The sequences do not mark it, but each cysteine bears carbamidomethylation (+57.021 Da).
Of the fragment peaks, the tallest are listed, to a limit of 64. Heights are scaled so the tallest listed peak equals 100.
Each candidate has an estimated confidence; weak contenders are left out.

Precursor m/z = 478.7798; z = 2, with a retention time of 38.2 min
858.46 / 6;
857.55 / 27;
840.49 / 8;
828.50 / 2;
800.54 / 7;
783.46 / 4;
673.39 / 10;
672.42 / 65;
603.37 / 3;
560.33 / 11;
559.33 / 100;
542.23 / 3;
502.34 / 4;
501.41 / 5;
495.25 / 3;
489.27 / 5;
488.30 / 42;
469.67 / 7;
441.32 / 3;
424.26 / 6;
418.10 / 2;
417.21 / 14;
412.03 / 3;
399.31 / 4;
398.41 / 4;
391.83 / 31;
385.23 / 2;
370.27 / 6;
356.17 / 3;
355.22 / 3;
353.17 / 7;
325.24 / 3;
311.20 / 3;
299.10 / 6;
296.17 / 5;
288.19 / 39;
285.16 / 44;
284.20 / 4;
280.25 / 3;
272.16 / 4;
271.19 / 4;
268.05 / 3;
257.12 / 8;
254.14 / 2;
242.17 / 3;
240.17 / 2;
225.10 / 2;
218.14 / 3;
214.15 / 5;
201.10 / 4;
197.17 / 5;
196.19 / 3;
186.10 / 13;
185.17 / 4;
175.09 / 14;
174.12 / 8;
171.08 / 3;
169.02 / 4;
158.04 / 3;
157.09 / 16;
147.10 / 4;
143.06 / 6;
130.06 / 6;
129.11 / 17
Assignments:
mz,ion
175.09,y1 +R
288.19,y2 +I
417.21,y3 +E
488.30,y4 +A
559.33,y5 +A
672.42,y6 +L
800.54,y7 +Q
857.55,y8 +G
157.09,b2 +VG
285.16,b3 +Q
783.46,y7-NH3
840.49,y8-NH3
268.05,b3-NH3
129.11,a2
257.12,a3
370.27,a4
441.32,a5
418.10,y3 isotope
489.27,y4 isotope
560.33,y5 isotope
673.39,y6 isotope
858.46,y8 isotope
Rank 1: VGQLAAEIR (favoured); VGQIAAEIR (outside chance)
Leucine and isoleucine cannot be told apart here.

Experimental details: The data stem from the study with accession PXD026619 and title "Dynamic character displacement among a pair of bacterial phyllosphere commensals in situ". Species listed for the study: Rhizobium sp. Leaf68 and Sphingomonas sp. Leaf257. The proteins underwent trypsin digestion. The mass spectrometer used was Orbitrap Fusion, with HCD as the fragmentation method. Fragment masses are of low resolution, good to about 0.5 m/z.